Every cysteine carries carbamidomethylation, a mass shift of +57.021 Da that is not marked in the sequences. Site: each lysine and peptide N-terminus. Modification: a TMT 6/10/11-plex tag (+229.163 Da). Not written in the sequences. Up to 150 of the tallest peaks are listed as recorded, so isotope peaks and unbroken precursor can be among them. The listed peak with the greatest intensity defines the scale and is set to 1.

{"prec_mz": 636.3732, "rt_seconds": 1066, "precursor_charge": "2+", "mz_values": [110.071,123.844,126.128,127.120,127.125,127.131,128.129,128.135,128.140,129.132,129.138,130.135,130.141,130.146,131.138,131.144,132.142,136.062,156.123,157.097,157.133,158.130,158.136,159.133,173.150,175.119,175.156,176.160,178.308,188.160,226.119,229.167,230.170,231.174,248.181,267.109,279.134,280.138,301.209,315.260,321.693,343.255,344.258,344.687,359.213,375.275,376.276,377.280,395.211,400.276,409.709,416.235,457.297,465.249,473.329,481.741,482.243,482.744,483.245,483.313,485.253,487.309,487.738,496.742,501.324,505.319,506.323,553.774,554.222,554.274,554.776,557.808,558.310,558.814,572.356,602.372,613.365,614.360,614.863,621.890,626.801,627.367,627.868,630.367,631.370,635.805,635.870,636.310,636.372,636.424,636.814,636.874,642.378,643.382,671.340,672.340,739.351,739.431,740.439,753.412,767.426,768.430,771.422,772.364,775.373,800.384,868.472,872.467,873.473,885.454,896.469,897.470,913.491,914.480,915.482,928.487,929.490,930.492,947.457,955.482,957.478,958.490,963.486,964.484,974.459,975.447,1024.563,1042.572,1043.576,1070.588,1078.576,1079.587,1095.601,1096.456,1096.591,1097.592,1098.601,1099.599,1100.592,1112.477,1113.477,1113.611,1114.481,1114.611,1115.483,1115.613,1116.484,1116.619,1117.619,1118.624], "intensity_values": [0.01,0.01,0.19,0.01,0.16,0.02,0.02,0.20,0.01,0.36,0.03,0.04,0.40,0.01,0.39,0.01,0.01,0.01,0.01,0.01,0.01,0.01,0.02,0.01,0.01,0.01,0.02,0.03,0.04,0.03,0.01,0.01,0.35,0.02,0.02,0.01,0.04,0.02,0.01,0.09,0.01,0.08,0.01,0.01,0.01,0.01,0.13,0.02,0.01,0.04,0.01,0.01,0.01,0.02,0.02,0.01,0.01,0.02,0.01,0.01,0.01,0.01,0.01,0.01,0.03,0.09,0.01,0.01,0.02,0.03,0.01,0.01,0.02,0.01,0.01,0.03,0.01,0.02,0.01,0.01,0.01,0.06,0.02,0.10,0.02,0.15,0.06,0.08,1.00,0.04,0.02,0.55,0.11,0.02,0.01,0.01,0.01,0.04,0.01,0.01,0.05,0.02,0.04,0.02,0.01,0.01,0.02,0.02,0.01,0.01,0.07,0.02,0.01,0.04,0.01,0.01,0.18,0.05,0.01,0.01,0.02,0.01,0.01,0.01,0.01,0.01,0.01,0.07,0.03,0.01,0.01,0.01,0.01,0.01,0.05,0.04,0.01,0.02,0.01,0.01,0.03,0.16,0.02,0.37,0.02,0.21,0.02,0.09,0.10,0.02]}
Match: IGTEHEK
Certainty: firm, 99%
Alternative assignments: none
PTMs: only the fixed ones | Elemental formula: C50[13C]8H96N12[15N]2O17 | Share of listed intensity explained: 67% | Backbone bonds with an ion: 6 of 6 | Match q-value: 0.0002 | Precursor neutral mass: 1270.732 Da
Matched peaks: 376.276 [y1]; 505.319 [y2]; 642.378 [y3]; 771.422 [y4]; 872.467 [y5]; 929.490 [y6]; 465.249 [y6 2+]; 343.255 [b1]; 400.276 [b2]; 501.324 [b3]; 630.367 [b4]; 767.426 [b5]; 896.469 [b6]; 487.309 [y2-H2O]; 753.412 [y4-H2O]; 483.313 [b3-H2O]; 315.260 [a1]; 473.329 [a3]; 602.372 [a4]; 739.431 [a5]; 868.472 [a6]; 627.367 [prec-H2O 2+]; 636.372 [prec 2+]; 110.071 [imm H]; 230.170 [whole tag]; 126.128 [reporter ion]; 127.120 [reporter ion]; 127.125 [reporter ion]; 127.131 [reporter ion]; 128.129 [reporter ion]; 128.135 [reporter ion]; 128.140 [reporter ion]; 129.132 [reporter ion]; 129.138 [reporter ion]; 130.135 [reporter ion]; 130.141 [reporter ion]; 130.146 [reporter ion]; 131.138 [reporter ion]; 131.144 [reporter ion]; 132.142 [reporter ion isotope]; 231.174 [whole tag isotope]; 344.258 [b1 isotope]; 377.280 [y1 isotope]; 506.323 [y2 isotope]; 627.868 [prec-H2O 2+ isotope]; 631.370 [b4 isotope]; 636.874 [prec 2+ isotope]; 643.382 [y3 isotope]; 740.439 [a5 isotope]; 768.430 [b5 isotope]; 873.473 [y5 isotope]; 897.470 [b6 isotope]; 930.492 [y6 isotope]

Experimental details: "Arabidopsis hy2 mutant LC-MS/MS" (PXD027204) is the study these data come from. The origin of the sample is Arabidopsis thaliana. Experimental condition: strain: Col-4; material: seedlings; genotype: wild type; medium: half-strength Murashige and Skoog, 1% sucrose, agar; fraction: 5. Proteins were cut into peptides with trypsin. The measurements used Orbitrap Fusion Lumos as the mass spectrometer and HCD for fragmentation.